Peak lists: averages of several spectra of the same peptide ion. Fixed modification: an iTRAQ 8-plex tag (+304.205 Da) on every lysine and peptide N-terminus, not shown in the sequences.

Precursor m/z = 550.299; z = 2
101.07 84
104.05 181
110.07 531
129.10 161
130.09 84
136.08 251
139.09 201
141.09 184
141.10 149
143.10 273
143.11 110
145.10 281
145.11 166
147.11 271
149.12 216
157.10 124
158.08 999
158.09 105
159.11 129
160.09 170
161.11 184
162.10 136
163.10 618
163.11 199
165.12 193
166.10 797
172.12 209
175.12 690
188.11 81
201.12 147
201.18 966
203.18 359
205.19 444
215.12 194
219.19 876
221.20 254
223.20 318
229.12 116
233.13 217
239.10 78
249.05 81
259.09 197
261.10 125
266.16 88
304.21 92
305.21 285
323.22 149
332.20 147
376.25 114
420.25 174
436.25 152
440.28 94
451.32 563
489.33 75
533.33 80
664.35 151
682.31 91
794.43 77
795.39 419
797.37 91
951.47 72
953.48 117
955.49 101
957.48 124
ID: MATVSMR
Match confidence: 0.90
Mods: only the fixed ones | Chemical formula: C38[13C]7H82N13[15N]O13S2 | Calculated mass: 1098.5832 Da | Matched intensity: 11% | Bonds covered: 3 of 6 | Species: Escherichia coli
Fragment annotation:
| m/z | ion |
|---|---|
| 104.05 | imm M |
| 158.09 | y1-NH3+ |
| 175.12 | y1+ |
| 305.21 | intact tag |
| 436.25 | b1+ |
| 664.35 | y6+ |
| 794.43 | b5+ |

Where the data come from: The biological material was derived from Escherichia coli. The method of fragmentation was HCD.